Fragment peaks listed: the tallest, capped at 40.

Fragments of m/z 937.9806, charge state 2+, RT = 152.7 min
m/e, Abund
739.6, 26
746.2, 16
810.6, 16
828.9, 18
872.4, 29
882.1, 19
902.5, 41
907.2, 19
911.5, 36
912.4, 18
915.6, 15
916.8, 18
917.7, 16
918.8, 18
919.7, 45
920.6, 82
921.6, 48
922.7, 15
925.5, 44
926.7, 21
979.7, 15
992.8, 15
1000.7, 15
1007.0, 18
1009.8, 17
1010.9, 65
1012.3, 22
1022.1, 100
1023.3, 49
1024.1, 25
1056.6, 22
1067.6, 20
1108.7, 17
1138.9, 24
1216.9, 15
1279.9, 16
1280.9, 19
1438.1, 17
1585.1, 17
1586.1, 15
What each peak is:
1108.7,y11
1279.9,b13
739.6,a8
Possible peptides:
- AATAPLLEAVDNLSAFASN - 25%
Observed mass: 1873.947 Da

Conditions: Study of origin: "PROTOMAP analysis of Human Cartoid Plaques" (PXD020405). The specimen is from Homo sapiens. The study compares the proteome of ruptured (ulcerated) regions of human carotid atherosclerotic plaques with stable plaque tissue from the same specimens, using the PROTOMAP approach. The sample: material: carotid atherosclerotic plaque tissue; clinical group: carotid atherosclerosis; method: SDS-PAGE in-gel tryptic digest, label-free LC-MS/MS; fraction: gel band 1. The digesting enzyme was trypsin. For these spectra the fragmentation method was CID. Fragments were measured at unit resolution, so match them within 0.5 m/z.